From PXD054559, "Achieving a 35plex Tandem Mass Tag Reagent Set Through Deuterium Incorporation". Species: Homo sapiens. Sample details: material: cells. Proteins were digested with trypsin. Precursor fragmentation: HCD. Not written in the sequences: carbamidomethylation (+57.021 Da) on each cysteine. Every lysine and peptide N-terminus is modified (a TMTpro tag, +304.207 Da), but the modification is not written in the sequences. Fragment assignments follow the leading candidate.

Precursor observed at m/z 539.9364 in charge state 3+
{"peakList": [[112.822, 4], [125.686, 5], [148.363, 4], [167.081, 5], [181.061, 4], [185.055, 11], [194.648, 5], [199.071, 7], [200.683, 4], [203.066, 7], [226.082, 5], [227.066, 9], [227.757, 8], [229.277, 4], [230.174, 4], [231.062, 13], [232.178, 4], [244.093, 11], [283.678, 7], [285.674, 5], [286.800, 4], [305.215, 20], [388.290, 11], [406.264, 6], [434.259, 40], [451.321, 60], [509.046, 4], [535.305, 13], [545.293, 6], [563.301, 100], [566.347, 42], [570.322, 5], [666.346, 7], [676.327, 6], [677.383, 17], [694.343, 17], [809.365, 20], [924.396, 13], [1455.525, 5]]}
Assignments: 451.321 y1 +K, 566.347 y2 +D, 283.678 y2(2+), 434.259 b1 +E, 563.301 b2 +E, 694.343 b3 +M, 809.365 b4 +D, 924.396 b5 +D, 677.383 y3-NH3, 545.293 b2-H2O, 676.327 b3-H2O, 406.264 a1, 535.305 a2, 666.346 a3, 203.066 int(DD-CO), 231.062 int(DD), 244.093 int(DQ), 305.215 tag ion
Best match: EEMDDQDK
Estimated probability: 99%
Mods: only the fixed ones
Formula: C54[13C]14H110N12[15N]4O26S
Calculated monoisotopic mass: 1616.7849 Da
Error: +1.5 ppm
Explained intensity: 78%
Bond coverage: 7 of 7
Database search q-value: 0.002
Source protein: Thyroid hormone receptor-associated protein 3 (THRAP3, Q9Y2W1)
Protein positions: 428-435
Taxon: Homo sapiens
Observed mass: 1616.787 Da
Residues the ladder does not order: none